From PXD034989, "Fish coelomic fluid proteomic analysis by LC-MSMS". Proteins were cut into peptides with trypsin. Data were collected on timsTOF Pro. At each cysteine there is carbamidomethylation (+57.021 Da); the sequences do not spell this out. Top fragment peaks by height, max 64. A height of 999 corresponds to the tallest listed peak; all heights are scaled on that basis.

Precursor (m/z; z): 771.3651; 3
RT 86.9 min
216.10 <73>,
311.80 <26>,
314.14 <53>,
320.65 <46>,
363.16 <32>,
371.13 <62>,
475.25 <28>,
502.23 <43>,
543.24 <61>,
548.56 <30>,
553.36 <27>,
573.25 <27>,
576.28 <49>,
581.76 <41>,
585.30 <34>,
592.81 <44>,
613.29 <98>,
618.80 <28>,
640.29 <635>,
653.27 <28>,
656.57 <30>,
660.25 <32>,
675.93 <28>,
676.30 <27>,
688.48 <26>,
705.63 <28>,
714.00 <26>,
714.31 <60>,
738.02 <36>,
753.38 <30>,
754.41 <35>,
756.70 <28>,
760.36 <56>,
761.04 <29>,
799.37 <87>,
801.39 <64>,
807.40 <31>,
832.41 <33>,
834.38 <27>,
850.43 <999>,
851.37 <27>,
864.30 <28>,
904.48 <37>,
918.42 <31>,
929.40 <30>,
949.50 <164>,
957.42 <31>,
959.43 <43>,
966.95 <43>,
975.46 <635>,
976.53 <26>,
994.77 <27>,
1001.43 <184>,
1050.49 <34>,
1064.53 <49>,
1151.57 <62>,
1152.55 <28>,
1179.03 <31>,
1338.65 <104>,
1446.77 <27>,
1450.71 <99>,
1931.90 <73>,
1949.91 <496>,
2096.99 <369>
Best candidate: TNFPESWLWSDVPLPACHR
Chance of being right: 99%
Alternative assignments: none found
PTMs: only the fixed ones; Chemical formula: C106H150N28O29S; Mass error: -4.7 ppm; Backbone bonds with an ion: 12 of 18; Protein: Anaphylatoxin-like domain-containing protein (A0A8C9ZMQ9); Measured neutral mass: 2311.073 Da; Residues whose order the peaks leave open: T1-N2, P4-S6, A16-R19
Matched peaks: b2 = 216.10 | y5++ = 320.65 | b3 = 363.16 | y8++ = 475.25 | int. LWSD = 502.23 | y4 = 543.24 | y10++ = 576.28 | int. PESWL = 613.29 | y5 = 640.29 | b6 = 676.30 | y6 = 753.38 | int. PESWLW = 799.37 | y7 = 850.43 | y15-NH3++ = 918.42 | y8 = 949.50 | b8-H2O = 957.42 | y16-NH3++ = 966.95 | b8 = 975.46 | y9 = 1064.53 | y10 = 1151.57 | y12 = 1450.71 | y16-H2O = 1931.90 | y16 = 1949.91 | y17 = 2096.99